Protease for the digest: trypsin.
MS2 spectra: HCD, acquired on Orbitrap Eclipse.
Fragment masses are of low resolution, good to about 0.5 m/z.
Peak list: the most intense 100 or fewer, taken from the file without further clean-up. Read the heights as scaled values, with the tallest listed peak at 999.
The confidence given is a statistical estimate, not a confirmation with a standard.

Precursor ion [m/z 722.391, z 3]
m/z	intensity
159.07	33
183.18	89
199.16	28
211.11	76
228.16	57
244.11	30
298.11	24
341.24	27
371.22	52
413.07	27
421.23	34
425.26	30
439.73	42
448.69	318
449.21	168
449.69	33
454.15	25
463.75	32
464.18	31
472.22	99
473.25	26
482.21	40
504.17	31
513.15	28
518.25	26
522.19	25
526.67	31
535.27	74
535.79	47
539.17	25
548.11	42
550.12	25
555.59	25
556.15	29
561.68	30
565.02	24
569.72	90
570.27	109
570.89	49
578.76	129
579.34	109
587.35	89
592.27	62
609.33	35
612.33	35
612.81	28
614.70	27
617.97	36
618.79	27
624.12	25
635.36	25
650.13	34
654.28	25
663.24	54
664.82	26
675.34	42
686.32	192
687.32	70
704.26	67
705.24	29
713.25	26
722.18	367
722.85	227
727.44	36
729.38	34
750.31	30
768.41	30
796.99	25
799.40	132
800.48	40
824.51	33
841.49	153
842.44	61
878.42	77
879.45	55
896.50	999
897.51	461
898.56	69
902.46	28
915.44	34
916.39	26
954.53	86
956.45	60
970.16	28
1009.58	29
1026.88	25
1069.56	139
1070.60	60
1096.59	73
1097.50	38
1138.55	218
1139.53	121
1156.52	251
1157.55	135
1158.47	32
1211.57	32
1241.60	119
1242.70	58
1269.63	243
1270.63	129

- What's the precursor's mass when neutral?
  2164.151 Da, which is the difference m/z − 1.00728 multiplied by 3.

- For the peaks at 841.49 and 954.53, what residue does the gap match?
  The two peaks differ by 113.04; this matches leucine or isoleucine (L/I), residue mass 113.08.

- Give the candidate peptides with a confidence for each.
  LNLRETNLDSLPLVDTHSK
P(correct): 99%

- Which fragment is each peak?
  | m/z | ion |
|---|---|
| 211.11 | b2-NH3 |
| 228.16 | b2 |
| 341.24 | b3 |
| 371.22 | y3 |
| 448.69 | y8(2+) |
| 472.22 | y4 |
| 473.25 | y4 iso1 |
| 535.27 | b9(2+) |
| 569.72 | b10-H2O(2+) |
| 578.76 | b10(2+) |
| 587.35 | y5 |
| 635.36 | b11(2+) |
| 686.32 | y6 |
| 687.32 | y6 iso1 |
| 727.44 | b6 |
| 799.40 | y7 |
| 800.48 | y7 iso1 |
| 841.49 | b7 |
| 842.44 | b7 iso1 |
| 878.42 | y8-H2O |
| 896.50 | y8 |
| 897.51 | y8 iso1 |
| 954.53 | b8 |
| 1009.58 | y9 |
| 1069.56 | b9 |
| 1070.60 | b9 iso1 |
| 1096.59 | y10 |
| 1097.50 | y10 iso1 |
| 1138.55 | b10-H2O |
| 1139.53 | b10-H2O iso1 |
| 1156.52 | b10 |
| 1157.55 | b10 iso1 |
| 1211.57 | y11 |
| 1269.63 | b11 |
| 1270.63 | b11 iso1 |

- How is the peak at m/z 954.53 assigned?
  m/z 954.53 corresponds to b8, i.e. the first 8 residues (LNLRETNL), charge 1+.

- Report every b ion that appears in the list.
  b2, b3, b6, b7, b8, b9, b10 and b11.

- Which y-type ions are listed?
  y3, y4, y5, y6, y7, y8, y9, y10 and y11.

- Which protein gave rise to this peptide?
  Vimentin (VIM, P08670), residues 421 to 439.